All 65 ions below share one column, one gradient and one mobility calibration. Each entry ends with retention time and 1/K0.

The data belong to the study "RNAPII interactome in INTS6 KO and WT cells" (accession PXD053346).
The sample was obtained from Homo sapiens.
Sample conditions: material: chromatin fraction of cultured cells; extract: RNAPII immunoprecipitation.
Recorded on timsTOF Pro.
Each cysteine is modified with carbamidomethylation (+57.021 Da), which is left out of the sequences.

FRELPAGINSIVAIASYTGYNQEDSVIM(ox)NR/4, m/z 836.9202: 41.3 min, 1/K0 1.044
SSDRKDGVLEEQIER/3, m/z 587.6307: 13.8 min, 1/K0 0.814
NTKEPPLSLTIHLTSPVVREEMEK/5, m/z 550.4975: 28.2 min, 1/K0 0.878
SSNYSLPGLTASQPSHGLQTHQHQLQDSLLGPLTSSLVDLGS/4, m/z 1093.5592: 41.8 min, 1/K0 1.068
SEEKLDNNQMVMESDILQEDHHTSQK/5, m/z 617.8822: 21.0 min, 1/K0 0.883
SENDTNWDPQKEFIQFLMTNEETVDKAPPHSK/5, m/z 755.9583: 41.0 min, 1/K0 0.906
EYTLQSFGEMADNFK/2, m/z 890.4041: 36.2 min, 1/K0 1.090
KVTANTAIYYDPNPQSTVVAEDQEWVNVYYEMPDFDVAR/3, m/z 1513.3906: 42.0 min, 1/K0 1.291
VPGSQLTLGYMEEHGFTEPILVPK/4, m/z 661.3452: 37.4 min, 1/K0 0.904
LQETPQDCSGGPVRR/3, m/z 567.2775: 9.7 min, 1/K0 0.825
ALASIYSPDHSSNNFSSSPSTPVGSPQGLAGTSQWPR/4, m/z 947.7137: 29.9 min, 1/K0 1.049
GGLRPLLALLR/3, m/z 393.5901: 35.2 min, 1/K0 0.718
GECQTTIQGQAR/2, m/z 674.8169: 8.5 min, 1/K0 0.919
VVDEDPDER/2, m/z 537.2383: 8.0 min, 1/K0 0.825
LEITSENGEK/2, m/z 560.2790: 12.1 min, 1/K0 0.842
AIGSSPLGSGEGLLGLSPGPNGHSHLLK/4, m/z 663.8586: 30.0 min, 1/K0 0.896
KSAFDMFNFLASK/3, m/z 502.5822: 38.5 min, 1/K0 0.746
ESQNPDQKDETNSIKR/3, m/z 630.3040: 6.4 min, 1/K0 0.860
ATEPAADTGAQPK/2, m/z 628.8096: 7.3 min, 1/K0 0.884
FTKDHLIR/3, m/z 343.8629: 9.4 min, 1/K0 0.706
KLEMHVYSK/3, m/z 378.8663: 10.6 min, 1/K0 0.728
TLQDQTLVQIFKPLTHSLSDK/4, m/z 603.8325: 37.5 min, 1/K0 0.856
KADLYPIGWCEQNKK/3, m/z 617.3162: 19.5 min, 1/K0 0.893
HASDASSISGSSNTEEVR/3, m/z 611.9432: 9.3 min, 1/K0 0.919
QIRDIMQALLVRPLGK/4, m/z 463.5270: 36.5 min, 1/K0 0.805
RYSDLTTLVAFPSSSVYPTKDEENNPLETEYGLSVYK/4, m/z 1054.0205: 37.7 min, 1/K0 0.982
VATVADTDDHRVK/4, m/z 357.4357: 7.1 min, 1/K0 0.691
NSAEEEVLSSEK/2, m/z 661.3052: 15.7 min, 1/K0 0.921
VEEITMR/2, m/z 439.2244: 14.4 min, 1/K0 0.784
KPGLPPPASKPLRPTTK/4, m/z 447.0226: 10.2 min, 1/K0 0.801
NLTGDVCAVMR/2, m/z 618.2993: 24.5 min, 1/K0 0.898
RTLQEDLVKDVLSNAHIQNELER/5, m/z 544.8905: 34.3 min, 1/K0 0.833
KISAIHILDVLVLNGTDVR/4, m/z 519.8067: 39.8 min, 1/K0 0.854
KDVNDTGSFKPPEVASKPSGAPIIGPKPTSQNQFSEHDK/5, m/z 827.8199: 18.9 min, 1/K0 1.016
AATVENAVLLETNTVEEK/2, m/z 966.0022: 28.6 min, 1/K0 1.163
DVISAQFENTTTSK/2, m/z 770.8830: 22.2 min, 1/K0 0.995
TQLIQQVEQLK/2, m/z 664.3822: 26.9 min, 1/K0 0.964
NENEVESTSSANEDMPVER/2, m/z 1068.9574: 15.8 min, 1/K0 1.117
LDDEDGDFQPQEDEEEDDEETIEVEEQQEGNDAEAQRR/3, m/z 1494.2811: 24.4 min, 1/K0 1.156
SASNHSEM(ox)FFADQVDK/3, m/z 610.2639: 17.9 min, 1/K0 0.803
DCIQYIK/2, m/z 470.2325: 16.9 min, 1/K0 0.804
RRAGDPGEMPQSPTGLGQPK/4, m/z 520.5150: 14.0 min, 1/K0 0.844
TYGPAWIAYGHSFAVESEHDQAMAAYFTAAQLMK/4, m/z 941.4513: 42.4 min, 1/K0 1.156
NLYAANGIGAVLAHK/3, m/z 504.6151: 26.9 min, 1/K0 0.848
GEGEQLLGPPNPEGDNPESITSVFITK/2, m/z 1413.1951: 39.4 min, 1/K0 1.296
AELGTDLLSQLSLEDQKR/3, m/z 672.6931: 34.2 min, 1/K0 0.906
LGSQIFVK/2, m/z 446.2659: 20.1 min, 1/K0 0.789
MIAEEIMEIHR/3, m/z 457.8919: 26.7 min, 1/K0 0.759
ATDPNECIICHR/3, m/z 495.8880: 13.1 min, 1/K0 0.741
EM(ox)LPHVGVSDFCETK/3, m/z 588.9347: 22.7 min, 1/K0 0.868
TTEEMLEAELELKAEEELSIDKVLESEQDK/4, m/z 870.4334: 41.1 min, 1/K0 1.054
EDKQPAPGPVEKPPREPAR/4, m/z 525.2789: 9.0 min, 1/K0 0.810
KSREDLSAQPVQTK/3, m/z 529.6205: 7.8 min, 1/K0 0.772
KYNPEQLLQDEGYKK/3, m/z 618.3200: 19.6 min, 1/K0 0.836
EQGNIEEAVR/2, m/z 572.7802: 13.2 min, 1/K0 0.861
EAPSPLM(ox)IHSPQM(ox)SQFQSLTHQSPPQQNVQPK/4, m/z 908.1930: 24.0 min, 1/K0 0.958
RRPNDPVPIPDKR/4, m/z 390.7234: 10.0 min, 1/K0 0.734
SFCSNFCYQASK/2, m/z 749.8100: 20.6 min, 1/K0 0.964
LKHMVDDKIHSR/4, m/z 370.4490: 6.3 min, 1/K0 0.718
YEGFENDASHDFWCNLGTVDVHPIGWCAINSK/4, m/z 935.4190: 38.9 min, 1/K0 0.979
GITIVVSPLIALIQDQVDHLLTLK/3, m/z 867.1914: 43.0 min, 1/K0 1.089
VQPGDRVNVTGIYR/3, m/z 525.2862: 18.1 min, 1/K0 0.806
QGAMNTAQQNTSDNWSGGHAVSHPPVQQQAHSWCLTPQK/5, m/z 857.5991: 19.8 min, 1/K0 1.024
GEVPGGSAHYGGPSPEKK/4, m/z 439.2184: 9.3 min, 1/K0 0.756
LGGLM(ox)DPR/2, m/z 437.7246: 14.0 min, 1/K0 0.797